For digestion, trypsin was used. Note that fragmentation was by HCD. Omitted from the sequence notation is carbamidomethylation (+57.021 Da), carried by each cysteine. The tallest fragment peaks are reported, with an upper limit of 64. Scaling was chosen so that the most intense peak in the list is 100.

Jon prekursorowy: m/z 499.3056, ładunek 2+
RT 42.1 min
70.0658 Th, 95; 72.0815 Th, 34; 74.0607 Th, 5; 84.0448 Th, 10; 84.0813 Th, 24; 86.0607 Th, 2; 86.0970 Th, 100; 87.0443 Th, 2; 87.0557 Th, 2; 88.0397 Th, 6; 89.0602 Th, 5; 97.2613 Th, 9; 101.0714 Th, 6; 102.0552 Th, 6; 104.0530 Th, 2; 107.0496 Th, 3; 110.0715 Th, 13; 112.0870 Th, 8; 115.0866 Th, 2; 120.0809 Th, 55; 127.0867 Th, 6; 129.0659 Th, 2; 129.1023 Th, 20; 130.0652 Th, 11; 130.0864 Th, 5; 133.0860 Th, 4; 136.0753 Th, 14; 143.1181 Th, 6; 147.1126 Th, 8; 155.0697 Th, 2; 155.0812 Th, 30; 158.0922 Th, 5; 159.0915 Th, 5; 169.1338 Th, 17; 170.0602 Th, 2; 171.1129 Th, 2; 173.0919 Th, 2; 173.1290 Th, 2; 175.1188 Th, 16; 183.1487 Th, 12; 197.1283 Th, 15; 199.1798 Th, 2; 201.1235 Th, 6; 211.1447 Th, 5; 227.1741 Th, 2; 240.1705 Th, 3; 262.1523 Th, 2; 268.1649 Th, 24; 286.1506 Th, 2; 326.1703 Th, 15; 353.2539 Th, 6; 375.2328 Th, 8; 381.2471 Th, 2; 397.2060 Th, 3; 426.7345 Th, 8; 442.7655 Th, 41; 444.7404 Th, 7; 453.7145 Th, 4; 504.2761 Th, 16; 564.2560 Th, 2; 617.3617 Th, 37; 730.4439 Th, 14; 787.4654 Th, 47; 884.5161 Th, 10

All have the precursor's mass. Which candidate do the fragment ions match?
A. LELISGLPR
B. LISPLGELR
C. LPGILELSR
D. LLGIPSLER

Which one? C, LPGILELSR. Matched b and y ion counts: 3 for A, 4 for B, 12 for C and 5 for D.

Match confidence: 0.99
Peaks accounted for: [(86.0970, "imm L/I"), (70.0658, "imm P"), (787.4654, "y7"), (442.7655, "y8^2+"), (617.3617, "y5"), (155.0812, "int PG"), (268.1649, "b3"), (175.1188, "y1"), (504.2761, "y4"), (730.4439, "y6"), (183.1487, "a2"), (884.5161, "y8"), (84.0448, "imm E-H2O"), (112.0870, "imm R-NH3"), (375.2328, "y3"), (353.2539, "a4"), (143.1181, "int GI-CO"), (201.1235, "int LS"), (127.0867, "int PG-CO"), (102.0552, "imm E"), (158.0922, "y1-NH3"), (211.1447, "b2"), (240.1705, "a3"), (173.1290, "int LS-CO"), (199.1798, "int IL-CO"), (171.1129, "int GI"), (381.2471, "b4"), (227.1741, "int IL"), (262.1523, "y2")]